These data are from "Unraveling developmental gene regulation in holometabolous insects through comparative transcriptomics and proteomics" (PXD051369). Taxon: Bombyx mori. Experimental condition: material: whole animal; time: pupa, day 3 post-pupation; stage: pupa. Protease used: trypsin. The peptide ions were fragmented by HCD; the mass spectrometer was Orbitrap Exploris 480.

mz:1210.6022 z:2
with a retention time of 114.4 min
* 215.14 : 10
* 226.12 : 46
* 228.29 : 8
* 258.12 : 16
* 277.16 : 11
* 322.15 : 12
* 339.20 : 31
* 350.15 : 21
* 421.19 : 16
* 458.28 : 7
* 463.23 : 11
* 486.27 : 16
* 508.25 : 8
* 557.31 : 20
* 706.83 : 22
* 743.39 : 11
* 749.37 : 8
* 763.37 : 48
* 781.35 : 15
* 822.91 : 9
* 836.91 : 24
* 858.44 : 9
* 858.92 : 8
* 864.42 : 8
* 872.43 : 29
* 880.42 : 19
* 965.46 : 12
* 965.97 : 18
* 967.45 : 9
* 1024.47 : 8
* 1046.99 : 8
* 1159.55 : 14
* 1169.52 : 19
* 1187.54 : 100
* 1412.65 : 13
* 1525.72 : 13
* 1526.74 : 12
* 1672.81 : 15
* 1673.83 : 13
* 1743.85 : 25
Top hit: EALGHSGEVSGYPQLFAWYIVP - very strong, 99%
Chemical formula: C115H162N26O32
Theoretical neutral mass: 2419.1848 Da
Mass error: +2.1 ppm
Observed mass: 2419.190 Da
What each peak is: y2 = 215.14 | b5 = 508.25 | b8 = 781.35 | b9 = 880.42 | b10 = 967.45 | b11 = 1024.47 | b12 = 1187.54 | b14 = 1412.65 | b14++ = 706.83 | b15 = 1525.72 | b15++ = 763.37 | b16 = 1672.81 | b16++ = 836.91 | b17 = 1743.85 | b17++ = 872.43 | b18++ = 965.46 | b19++ = 1046.99 | b12-H2O = 1169.52 | a12 = 1159.55 | internal-PQ = 226.12 | internal-AW = 258.12 | internal-YI = 277.16 | internal-WY-CO = 322.15 | internal-PQL = 339.20 | internal-WY = 350.15 | internal-AWY = 421.19 | internal-WYI = 463.23 | internal-PQLF = 486.27 | internal-PQLFA = 557.31 | internal-PQLFAW = 743.39 | b18++ M+1 = 965.97